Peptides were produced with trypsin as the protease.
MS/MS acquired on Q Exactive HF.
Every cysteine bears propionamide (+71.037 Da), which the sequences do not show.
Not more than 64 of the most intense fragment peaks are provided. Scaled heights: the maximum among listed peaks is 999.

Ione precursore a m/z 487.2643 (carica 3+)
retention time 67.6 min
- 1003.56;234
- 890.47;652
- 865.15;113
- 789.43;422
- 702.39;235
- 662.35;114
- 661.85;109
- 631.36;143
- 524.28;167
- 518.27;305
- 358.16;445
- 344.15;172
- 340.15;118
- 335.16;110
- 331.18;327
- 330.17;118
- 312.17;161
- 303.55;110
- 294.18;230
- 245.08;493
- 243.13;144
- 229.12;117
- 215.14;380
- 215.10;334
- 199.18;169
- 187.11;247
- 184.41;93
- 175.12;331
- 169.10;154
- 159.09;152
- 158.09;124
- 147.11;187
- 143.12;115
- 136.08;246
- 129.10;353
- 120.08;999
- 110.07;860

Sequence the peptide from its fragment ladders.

The precursor appears at m/z 487.2643 with charge 3+; its neutral mass is 1458.771 Da.

y-ion series, C-terminus onward, starting at 19.018 (water plus a proton):
y1 147.11: +128.09 = K
y2 294.18: +147.07 = F
y4 518.27: +224.09 = possibly H + S
y5 631.36: +113.09 = L/I
y6 702.39: +71.03 = A
y7 789.43: +87.04 = S
y8 890.47: +101.04 = T
y9 1003.56: +113.09 = L/I
End of the y ladder to MH+: 456.22 = a stretch that the mass alone does not identify

Reading from the N-terminal end, the b series starts at a proton (1.007):
b2 215.10: +214.09 = possibly D + V
b3 344.15: +129.05 = E

Given the precursor mass, the b ion at 344.15 and the y ion at 1003.56 break bonds that are 113.08 apart: L/I

That gives [gap 214.09]ELLTSAL[gap 224.09]FK; these steps do not settle the rest. L = Leu or Ile.

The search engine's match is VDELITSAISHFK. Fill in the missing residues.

214.09 Da is VD, whose residues add up to 214.095.
224.09 Da is SH, whose residues add up to 224.091.
Peptide mass: 1458.772 Da (calculated).

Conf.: 0.99
Fragment ions:
110.07 imm. H
120.08 imm. F
129.10 y_1-H2O
147.11 y_1
187.11 a_2
215.10 b_2
215.14 int IT
243.13 int EL
245.08 int DE
294.18 y_2
340.15 int DEL-H2O
344.15 b_3
358.16 int DEL
518.27 y_4
631.36 y_5
702.39 y_6
789.43 y_7
890.47 y_8
1003.56 y_9